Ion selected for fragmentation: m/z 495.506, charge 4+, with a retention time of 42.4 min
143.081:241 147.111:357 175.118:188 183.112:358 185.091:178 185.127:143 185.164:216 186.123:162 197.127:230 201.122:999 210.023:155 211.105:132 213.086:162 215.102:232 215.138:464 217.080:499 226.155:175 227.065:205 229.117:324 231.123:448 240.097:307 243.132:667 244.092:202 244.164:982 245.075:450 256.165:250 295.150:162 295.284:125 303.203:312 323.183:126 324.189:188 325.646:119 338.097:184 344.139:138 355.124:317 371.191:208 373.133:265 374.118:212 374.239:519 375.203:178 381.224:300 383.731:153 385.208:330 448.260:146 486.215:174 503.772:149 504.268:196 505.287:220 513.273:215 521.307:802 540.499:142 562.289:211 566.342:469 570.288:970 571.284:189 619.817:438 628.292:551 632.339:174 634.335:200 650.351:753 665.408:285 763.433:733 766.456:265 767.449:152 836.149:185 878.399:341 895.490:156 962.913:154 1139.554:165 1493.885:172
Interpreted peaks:
  147.111 y1
  244.164 y2
  381.224 y3
  566.342 y5
  665.408 y6
  766.456 y7
  383.731 y7 2+
  895.490 y8
  448.260 y8 2+
  1139.554 y10
  570.288 y10 2+
  619.817 y11 2+
  143.081 b2
  256.165 b3
  385.208 b4
  513.273 b5
  628.292 b6
  226.155 y2-H2O
  503.772 y9-H2O 2+
  504.268 y9-NH3 2+
  323.183 int(GKH)
  355.124 int(EQD-H2O)
  371.191 int(IEQ)
  373.133 int(EQD)
  374.118 int(DEE)
  486.215 int(IEQD)
Ranked matches:
#1 AAIEQDLVDEETVGKHPK, 99%
Modifications: none
Calculated monoisotopic mass: 1978.0007 Da
Cleavages seen: 14 of 17
Protein match: Putative NADH-quinone oxidoreductase, subunit G (NITMOv2_0163, A0A0K2G6N0)
Species: Nitrospira moscoviensis
Order not fixed by the main ion series: D9-E10, G14-K15

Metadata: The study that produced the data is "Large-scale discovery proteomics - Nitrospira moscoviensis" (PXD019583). The sample originates from Nitrospira moscoviensis. The sample: run type: fraction series; strain: M-1; genome: NZ_CP011801.1; material: cells; medium: NOB mineral salts medium with nitrite; setting: membrane bioreactor, steady state; extract: soluble protein fraction, high pH reversed-phase fractionated; fraction: high pH fraction 2. Protease used: trypsin. Spectra from Q Exactive.